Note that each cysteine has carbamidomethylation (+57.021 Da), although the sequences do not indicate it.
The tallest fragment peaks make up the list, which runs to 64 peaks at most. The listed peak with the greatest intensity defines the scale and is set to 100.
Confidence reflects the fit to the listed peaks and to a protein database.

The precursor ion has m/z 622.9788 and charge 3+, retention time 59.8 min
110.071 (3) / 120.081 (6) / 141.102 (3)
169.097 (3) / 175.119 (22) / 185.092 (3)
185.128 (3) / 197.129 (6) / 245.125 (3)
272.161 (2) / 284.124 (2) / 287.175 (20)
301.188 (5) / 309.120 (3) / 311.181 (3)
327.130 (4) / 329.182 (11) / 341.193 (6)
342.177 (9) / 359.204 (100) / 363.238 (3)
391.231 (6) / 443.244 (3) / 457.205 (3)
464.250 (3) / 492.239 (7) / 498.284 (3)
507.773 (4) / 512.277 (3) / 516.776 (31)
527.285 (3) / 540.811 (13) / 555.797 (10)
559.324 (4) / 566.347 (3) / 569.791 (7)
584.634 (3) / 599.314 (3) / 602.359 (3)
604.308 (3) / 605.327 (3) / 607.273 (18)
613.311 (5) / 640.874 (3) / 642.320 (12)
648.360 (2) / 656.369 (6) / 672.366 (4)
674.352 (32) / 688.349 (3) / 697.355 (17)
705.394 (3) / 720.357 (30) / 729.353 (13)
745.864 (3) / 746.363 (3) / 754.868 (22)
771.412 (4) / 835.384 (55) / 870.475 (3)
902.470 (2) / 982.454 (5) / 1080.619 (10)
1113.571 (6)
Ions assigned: 175.12 y1 +R, 359.20 y3 +PS, 642.32 y6 +PAD, 729.35 y7 +S, 443.24 y8++ +K(+28.03), 516.78 y9++ +F, 688.35 y12++ +DLD, 584.63 y15+++ +GK(+28.03)Y, 329.18 b3 +DGK(+28.03), 607.27 b5 +YD, 720.36 b6 +L, 835.38 b7 +D, 982.45 b8 +F, 569.79 b9++ +K(+28.03), 613.31 b10++ +S, 697.36 b12++ +PA, 754.87 b13++ +D, 245.13 y2-NH3, 341.19 y3-H2O, 342.18 y3-NH3, 457.21 y4-NH3, 507.77 y9-H2O++, 604.31 b10-H2O++, 745.86 b13-H2O++, 301.19 a3, 141.10 internal PA-CO, 169.10 internal PA, 185.09 internal SP, 284.12 internal PAD, 120.08 immonium F, 746.36 b13-H2O++ isotope
Leading candidate: DGK(+28.03)YDLDFK(+28.03)SPADPSR
Reliability: fairly confident, 85%
Calculated mass: 1865.9159 Da | Mass error: -0.7 ppm | Bond coverage: 12 of 15 | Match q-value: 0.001 | Neutral mass: 1865.915 Da

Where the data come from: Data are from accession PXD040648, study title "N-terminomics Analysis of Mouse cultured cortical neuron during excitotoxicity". The material is from Mus musculus. The sample: strain: C57BL/6; material: primary cortical neurons (embryonic, 7 days in vitro); medium: neurobasal medium with B27; extract: N-terminal peptide enrichment (TAILS); fraction: fraction 2. Digestion enzyme: trypsin. Mass spectrometer: LTQ Orbitrap. Fragmentation method: HCD.